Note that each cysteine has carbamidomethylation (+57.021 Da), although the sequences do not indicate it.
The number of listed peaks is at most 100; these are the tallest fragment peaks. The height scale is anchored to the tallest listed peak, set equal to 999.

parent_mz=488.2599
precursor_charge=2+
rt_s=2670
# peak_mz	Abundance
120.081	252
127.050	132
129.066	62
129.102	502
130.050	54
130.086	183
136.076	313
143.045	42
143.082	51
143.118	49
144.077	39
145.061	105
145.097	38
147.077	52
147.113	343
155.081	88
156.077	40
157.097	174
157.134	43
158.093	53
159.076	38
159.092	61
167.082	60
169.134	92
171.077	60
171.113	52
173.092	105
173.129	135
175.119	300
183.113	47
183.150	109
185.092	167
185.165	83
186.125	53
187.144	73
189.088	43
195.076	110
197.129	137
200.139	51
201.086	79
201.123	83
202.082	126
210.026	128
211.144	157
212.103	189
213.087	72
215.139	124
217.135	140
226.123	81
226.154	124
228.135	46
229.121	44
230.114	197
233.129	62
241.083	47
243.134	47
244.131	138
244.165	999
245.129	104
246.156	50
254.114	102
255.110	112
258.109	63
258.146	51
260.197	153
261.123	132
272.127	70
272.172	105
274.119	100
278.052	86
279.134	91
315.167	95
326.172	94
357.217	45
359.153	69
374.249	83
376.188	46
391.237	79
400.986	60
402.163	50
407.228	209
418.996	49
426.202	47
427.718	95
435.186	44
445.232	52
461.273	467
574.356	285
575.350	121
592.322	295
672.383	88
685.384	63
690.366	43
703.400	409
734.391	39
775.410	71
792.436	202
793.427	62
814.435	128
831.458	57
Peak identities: y1-18 = 129.102, y1-17 = 130.086, b1 = 145.061, y1 = 147.113, b2-18 = 255.110, y2 = 260.197, internal-ISN = 315.167, y3-17 = 357.217, b3 = 402.163, y7-18(2+) = 407.228, y4 = 461.273, y5 = 574.356, y6-18 = 685.384, y6 = 703.400, y7-17 = 814.435, y7 = 831.458
Putative peptide: [+43.0058]-TQEISNLK
Reliability: 0.90
Other candidates: nothing close
Error: +2.0 ppm | Backbone bonds with an ion: 6 of 7 | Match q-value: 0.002 | Neutral mass: 974.505 Da | Order not fixed by the main ion series: S5-N6

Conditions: The material is from Sporothrix sp. The enzyme used for digestion was trypsin. Instrument = Orbitrap Exploris 480; fragmentation = HCD.